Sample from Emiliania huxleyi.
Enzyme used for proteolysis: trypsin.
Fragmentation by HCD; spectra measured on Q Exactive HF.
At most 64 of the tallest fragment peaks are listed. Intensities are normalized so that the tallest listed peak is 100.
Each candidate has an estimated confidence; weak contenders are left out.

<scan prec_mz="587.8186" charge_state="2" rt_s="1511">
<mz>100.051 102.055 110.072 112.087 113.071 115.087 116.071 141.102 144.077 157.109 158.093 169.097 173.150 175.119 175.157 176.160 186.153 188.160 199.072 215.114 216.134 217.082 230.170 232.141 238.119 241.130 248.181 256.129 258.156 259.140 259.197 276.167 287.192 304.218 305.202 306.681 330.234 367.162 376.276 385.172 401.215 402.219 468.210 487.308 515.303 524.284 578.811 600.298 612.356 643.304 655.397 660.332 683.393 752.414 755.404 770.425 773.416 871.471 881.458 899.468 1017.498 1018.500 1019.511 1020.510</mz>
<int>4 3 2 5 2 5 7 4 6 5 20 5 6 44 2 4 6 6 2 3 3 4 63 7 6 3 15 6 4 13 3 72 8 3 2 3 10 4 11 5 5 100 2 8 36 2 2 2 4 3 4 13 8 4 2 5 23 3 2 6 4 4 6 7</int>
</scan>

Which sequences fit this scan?
(+229.16)-GDIPASETR (almost certain, 99%)

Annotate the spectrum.
  175.119 y_1
  276.167 y_2
  660.332 y_6
  773.416 y_7
  287.192 b_1
  402.219 b_2
  515.303 b_3
  612.356 b_4
  683.393 b_5
  770.425 b_6
  899.468 b_7
  157.109 y_1-H2O
  158.093 y_1-NH3
  258.156 y_2-H2O
  259.140 y_2-NH3
  643.304 y_6-NH3
  755.404 y_7-H2O
  752.414 b_6-H2O
  881.458 b_7-H2O
  259.197 a_1
  487.308 a_3
  655.397 a_5
  871.471 a_7
  578.811 parent-H2O++
  141.102 int(PA-CO)
  169.097 int(PA)
  199.072 int(SE-H2O)
  217.082 int(SE)
  238.119 int(PAS-H2O)
  256.129 int(PAS)
  385.172 int(PASE)
  102.055 imm(E)
  112.087 imm(R-NH3)
  230.170 intact tag

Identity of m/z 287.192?
The m/z 287.192 peak is b_1, meaning the first residue (G), charge 1+.

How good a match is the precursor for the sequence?
Computed m/z 587.8169, giving +2.9 ppm error.

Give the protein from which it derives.
ATP synthase subunit alpha, chloroplastic (atpA, Q4G397), residues 120 to 128.

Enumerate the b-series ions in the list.
b1, b2, b3, b4, b5, b6 and b7.